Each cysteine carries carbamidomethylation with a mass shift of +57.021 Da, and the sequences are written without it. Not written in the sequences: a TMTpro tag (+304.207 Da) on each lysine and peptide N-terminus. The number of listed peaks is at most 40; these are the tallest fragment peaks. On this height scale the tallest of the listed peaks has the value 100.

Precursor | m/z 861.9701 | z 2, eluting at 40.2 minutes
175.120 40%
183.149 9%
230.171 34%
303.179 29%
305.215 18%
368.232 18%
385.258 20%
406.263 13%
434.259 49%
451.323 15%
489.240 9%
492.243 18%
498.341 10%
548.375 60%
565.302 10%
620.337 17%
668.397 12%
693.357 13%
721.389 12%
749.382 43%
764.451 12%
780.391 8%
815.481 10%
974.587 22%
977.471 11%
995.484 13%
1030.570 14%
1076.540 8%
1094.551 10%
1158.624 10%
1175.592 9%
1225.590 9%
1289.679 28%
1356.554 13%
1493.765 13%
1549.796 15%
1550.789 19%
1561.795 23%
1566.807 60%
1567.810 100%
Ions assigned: 175.12 is y1 +R, 385.26 is y3 +PL, 498.34 is y4 +L, 815.48 is y7 +SVM, 1030.57 is y9 +SQ, 1158.62 is y10 +Q, 1289.68 is y11 +M, 434.26 is b1 +E, 565.30 is b2 +M, 693.36 is b3 +Q, 780.39 is b4 +S, 995.48 is b6 +QS, 1094.55 is b7 +V, 1225.59 is b8 +M, 368.23 is y3-NH3, 977.47 is b6-H2O, 1076.54 is b7-H2O, 406.26 is a1, 305.22 is cleaved tag
Leading candidate: EMQSQSVMLPLR (prob. 99%)
Cleavages seen: 10 of 11; Protein match: Complement C1q tumor necrosis factor-related protein 4 (C1qtnf4, Q8R066); Protein positions: 266-277; Organism: Mus musculus; Residues whose order the peaks leave open: P10-L11
Looks chimeric with: EWEPLSEPK (2+, m/z 861.99): 451.32 is y1, 548.38 is y2, 620.34 is b2, 749.38 is b3, 764.45 is y4, 974.59 is y6, 1175.59 is b7

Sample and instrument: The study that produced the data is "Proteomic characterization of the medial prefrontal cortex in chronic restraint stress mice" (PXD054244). Material from Mus musculus was analysed. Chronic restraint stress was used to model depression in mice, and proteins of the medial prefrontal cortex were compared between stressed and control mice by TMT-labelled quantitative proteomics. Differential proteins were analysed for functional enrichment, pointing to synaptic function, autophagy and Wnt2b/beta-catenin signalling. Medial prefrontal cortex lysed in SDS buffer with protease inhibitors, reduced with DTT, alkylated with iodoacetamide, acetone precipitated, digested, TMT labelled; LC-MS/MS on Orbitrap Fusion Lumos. enzyme=trypsin. Instrument = Orbitrap Fusion Lumos.